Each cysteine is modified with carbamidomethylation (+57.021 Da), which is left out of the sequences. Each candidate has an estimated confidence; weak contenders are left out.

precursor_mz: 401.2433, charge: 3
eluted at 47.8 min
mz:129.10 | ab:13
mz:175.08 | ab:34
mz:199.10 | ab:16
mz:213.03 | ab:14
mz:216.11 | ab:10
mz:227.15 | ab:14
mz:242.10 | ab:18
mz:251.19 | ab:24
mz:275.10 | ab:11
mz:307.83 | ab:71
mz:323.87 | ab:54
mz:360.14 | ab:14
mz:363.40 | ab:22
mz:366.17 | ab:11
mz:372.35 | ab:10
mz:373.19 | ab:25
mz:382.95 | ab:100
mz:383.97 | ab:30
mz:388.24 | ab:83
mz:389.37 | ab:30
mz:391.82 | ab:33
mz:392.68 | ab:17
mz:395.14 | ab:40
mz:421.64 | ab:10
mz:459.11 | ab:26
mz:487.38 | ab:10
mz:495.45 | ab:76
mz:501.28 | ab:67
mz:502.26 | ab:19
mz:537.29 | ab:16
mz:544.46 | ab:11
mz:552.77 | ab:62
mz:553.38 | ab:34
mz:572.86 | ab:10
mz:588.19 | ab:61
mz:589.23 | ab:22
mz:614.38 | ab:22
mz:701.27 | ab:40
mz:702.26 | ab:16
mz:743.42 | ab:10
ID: PDFVELLLKK (confident)
Modifications: none
Theoretical neutral mass: 1200.7118 Da
Error: -3.1 ppm
Bond coverage: 8 of 9
Precursor neutral mass: 1200.708 Da
Termini: one end was not made by the enzyme
Residues whose order the peaks leave open: none
Labelled peaks:
ion	m/z
y2	275.10
y3	388.24
y4	501.28
y4²⁺	251.19
y5	614.38
y5²⁺	307.83
y6	743.42
y6²⁺	372.35
y7²⁺	421.64
y8²⁺	495.45
y9²⁺	552.77
b2	213.03
b3	360.14
b4	459.11
b5	588.19
b6	701.27
precursor-H2O³⁺	395.14
y3 M+1	389.37
y4 M+1	502.26
b5 M+1	589.23
b6 M+1	702.26

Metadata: The sample: run type: standard; material: synthetic tryptic peptide pool. Acquisition: CID on Orbitrap Fusion ETD. Fragment m/z values are accurate only to about 0.5. Material: synthetic peptides.